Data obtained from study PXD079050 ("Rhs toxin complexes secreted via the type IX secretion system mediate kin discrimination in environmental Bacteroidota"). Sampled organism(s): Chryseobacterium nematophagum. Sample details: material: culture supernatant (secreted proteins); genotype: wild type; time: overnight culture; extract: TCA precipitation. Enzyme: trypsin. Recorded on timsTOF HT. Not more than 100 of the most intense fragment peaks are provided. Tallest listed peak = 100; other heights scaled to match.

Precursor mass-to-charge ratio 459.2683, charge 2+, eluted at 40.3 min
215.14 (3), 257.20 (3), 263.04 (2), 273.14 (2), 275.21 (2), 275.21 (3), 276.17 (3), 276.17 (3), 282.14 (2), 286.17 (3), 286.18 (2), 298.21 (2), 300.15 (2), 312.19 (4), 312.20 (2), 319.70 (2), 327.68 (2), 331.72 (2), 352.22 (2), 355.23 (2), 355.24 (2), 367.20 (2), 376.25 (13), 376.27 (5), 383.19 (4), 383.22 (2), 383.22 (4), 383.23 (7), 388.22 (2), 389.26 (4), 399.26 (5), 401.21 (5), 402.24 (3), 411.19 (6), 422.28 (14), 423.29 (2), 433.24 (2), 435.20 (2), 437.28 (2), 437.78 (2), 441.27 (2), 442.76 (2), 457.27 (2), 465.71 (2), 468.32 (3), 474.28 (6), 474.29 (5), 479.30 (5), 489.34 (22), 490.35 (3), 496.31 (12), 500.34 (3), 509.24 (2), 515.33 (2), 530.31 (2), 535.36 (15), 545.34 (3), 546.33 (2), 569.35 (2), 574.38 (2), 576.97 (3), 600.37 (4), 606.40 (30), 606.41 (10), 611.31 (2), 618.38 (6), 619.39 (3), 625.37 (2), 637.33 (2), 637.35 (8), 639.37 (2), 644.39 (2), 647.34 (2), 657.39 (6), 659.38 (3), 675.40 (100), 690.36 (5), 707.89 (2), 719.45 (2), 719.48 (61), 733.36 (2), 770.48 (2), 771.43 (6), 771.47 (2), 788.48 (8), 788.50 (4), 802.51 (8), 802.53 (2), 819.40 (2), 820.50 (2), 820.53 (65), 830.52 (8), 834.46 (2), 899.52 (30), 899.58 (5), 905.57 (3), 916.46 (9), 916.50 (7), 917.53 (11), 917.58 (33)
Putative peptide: EIGEITKK
P(correct): 0.99
Molecular formula: C40H72N10O14
Theoretical neutral mass: 916.5229 Da
Precursor error: -1.0 ppm
Backbone bonds with an ion: 7 of 7
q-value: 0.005
Measured neutral mass: 916.522 Da
Residues whose order the peaks leave open: none
Fragment assignments: 275.21: y2 | 376.25: y3 | 489.34: y4 | 618.38: y5 | 675.40: y6 | 788.48: y7 | 300.15: b3 | 771.43: b7 | 257.20: y2-H2O | 600.37: y5-H2O | 657.39: y6-H2O | 770.48: y7-H2O | 771.47: y7-NH3 | 282.14: b3-H2O | 411.19: b4-H2O | 215.14: a2 | 917.53: p